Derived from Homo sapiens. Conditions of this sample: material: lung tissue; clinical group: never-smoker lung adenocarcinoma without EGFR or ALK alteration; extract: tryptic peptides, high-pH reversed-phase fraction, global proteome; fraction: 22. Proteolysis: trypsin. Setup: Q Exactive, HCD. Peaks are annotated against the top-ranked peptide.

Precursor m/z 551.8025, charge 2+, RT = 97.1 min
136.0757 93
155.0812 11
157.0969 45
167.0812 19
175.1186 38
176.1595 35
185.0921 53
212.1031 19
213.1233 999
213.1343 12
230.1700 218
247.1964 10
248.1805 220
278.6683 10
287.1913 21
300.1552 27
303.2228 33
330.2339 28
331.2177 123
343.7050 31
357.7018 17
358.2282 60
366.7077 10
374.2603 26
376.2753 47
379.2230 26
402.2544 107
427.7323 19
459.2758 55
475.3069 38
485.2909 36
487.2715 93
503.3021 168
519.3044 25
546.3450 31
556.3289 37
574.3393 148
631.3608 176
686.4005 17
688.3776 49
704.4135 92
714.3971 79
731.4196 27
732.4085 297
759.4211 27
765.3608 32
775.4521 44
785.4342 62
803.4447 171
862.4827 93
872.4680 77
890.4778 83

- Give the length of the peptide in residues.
  Its length is 10 residues.

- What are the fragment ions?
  {"y2 +PP": 213.1233, "y3 +S": 300.1552, "b1 +(tmt)-T": 331.2177, "b2 +A": 402.2544, "b3 +T": 503.3021, "b4 +A": 574.3393, "b5 +G": 631.3608, "b6 +T": 732.4085, "b7 +A": 803.4447, "b8 +S": 890.4778, "b3-H2O": 485.2909, "b4-H2O": 556.3289, "b6-H2O": 714.3971, "b7-H2O": 785.4342, "b8-H2O": 872.4680, "a1": 303.2228, "a2": 374.2603, "a3": 475.3069, "a4": 546.3450, "a6": 704.4135, "a7": 775.4521, "a8": 862.4827, "internal SP-CO": 157.0969, "internal SP-H2O": 167.0812, "internal SP": 185.0921, "intact tag": 230.1700}

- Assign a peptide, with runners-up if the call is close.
  (tmt)-TATAGTASPP - very high, 99%

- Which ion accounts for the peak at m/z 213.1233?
  Peak at m/z 213.1233, assigned y2: the last 2 residues (PP), charge 1+.

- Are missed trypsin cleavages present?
  No missed cleavages.

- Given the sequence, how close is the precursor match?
  The calculated m/z is 551.8007, so the error is +3.2 ppm.

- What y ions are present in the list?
  y2 and y3.